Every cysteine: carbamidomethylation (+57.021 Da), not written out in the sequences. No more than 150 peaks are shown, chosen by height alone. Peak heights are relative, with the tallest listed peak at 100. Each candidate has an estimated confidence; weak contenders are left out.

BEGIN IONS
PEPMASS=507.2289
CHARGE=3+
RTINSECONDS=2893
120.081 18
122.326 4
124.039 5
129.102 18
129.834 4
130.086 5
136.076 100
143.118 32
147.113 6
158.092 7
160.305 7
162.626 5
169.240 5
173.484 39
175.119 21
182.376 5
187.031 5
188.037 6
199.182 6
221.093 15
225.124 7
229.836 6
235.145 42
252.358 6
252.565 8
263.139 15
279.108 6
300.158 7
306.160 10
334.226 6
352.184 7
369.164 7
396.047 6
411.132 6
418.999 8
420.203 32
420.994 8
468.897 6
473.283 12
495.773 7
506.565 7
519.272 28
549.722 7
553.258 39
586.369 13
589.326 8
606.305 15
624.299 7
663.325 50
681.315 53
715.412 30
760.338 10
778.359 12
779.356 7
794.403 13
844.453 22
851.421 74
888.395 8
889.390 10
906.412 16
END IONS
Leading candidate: VYFGM(+15.99)QDGSVNMR, high, 99%
Elemental formula: C64H98N18O21S2; Precursor mass error: +3.5 ppm; Explained intensity: 42%; Cleavages seen: 9 of 12; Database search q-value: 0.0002; Protein: Ribose-5-phosphate isomerase (RPIA, P49247); Location: 294-306; Protein's organism: Homo sapiens; Precursor neutral mass: 1518.665 Da
Marked peaks:
imm F	120.081
imm Y	136.076
y1-NH3	158.092
y1	175.119
a2	235.145
b2	263.139
y2	306.160
y3	420.203
y4	519.272
y5	606.305
y6	663.325
y7-H2O	760.338
y7	778.359
y7 13C	779.356
y8-H2O	888.395
y8-NH3	889.390
y8	906.412

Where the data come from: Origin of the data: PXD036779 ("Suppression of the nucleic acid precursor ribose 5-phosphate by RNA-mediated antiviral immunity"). The sample material stems from Homo sapiens. The sample: strain: HEK293 (PKR suppressed); material: cells; time: 48 h after transfection; extract: GFP-Trap pull-down, tryptic digest. The digesting enzyme was trypsin. Source instrument: Orbitrap Fusion.